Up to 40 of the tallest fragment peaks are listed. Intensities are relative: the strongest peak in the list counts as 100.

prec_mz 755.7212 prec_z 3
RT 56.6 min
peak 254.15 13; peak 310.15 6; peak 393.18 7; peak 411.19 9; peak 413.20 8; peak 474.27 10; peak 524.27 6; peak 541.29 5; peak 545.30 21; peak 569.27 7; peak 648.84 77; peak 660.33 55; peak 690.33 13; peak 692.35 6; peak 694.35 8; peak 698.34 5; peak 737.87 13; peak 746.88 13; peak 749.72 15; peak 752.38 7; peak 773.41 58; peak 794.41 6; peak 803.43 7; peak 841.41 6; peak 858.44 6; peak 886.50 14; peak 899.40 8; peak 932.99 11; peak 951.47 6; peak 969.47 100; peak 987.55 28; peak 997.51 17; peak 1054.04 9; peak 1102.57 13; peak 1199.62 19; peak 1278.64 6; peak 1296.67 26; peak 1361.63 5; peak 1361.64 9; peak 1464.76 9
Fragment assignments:
ion	m/z
y4	474.27
y5 +A	545.30
y6 +D	660.33
y7 +L	773.41
y8 +L	886.50
y9 +T	987.55
y10 +D	1102.57
y11 +P	1199.62
y12 +P	1296.67
y12++	648.84
y17++	932.99
y18++ +E	997.51
y19++ +I	1054.04
b7	694.35
b8 +F	841.41
b9 +Q	969.47
b13++	690.33
b14++ +L	746.88
b15++ +L	803.43
b3-H2O	254.15
b9-H2O	951.47
b13-H2O	1361.64
b14-H2O++	737.87
b15-H2O++	794.41
p-H2O+++	749.72
int(PPDTL)	524.27
Assignment: GTIEGVHFQPPDTLLDAEAVR (very strong)
Formula: C100H157N27O33
Matched intensity: 86%
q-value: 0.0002
Order taken from the database: G1-T2, G5-H7, E18-R21

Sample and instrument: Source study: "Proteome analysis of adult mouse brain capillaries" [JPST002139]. organism=Mus musculus. Recorded for this sample: time: adult. For digestion, trypsin was used. MS used: TripleTOF 5600.